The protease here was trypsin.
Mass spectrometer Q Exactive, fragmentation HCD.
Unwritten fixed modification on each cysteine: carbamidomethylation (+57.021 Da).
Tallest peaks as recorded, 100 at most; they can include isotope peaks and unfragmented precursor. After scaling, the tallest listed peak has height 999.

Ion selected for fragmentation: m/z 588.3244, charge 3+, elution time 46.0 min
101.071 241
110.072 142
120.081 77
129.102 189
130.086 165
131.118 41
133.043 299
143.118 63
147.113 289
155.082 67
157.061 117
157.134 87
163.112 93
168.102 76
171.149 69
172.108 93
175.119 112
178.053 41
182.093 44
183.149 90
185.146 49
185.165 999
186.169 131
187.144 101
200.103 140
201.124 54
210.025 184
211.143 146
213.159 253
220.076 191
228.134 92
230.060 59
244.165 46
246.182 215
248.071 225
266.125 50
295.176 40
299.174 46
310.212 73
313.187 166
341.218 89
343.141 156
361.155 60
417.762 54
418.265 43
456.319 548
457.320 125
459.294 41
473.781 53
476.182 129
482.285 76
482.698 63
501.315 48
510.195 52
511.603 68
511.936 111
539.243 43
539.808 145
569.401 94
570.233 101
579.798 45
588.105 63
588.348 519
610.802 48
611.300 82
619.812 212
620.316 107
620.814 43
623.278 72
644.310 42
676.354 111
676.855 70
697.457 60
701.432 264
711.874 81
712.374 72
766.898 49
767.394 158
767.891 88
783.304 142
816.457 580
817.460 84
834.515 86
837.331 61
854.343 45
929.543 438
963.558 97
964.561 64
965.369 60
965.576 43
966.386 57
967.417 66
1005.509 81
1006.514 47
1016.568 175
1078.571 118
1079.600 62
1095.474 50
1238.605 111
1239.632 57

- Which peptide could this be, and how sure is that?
  LVQALCN[+0.9840]EHQIPLVK, 0.99

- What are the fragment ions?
  - a2, 185.165
- y4, 456.319
- imm C(cam), 133.043
- y1, 147.113
- b2, 213.159
- imm Q, 101.071
- y2, 246.182
- y10^2, 619.812
- y1-18, 129.102
- int QAL, 313.187
- y1-17, 130.086
- y13-17^2, 767.394
- imm H, 110.072
- a2 iso1, 186.169
- y4 iso1, 457.320
- y9, 1078.571
- y11^2, 676.354
- y10, 1238.605
- y10^2 iso1, 620.316
- y8, 963.558
- y5, 569.401
- b3, 341.218
- y13-17^2 iso1, 767.891
- y7, 834.515
- y10-17^2, 611.300
- y12^2, 711.874
- y8^2, 482.285
- int PLV, 310.212
- y12^2 iso1, 712.374
- y11^2 iso1, 676.855
- y8 iso1, 964.561
- y6, 697.457
- y7^2, 417.762
- int N[+0.9840]EHQ, 510.195
- y13-18^2, 766.898
- y10-18^2, 610.802
- y7^2 iso1, 418.265
- y10^2 iso2, 620.814

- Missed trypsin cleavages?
  It has none.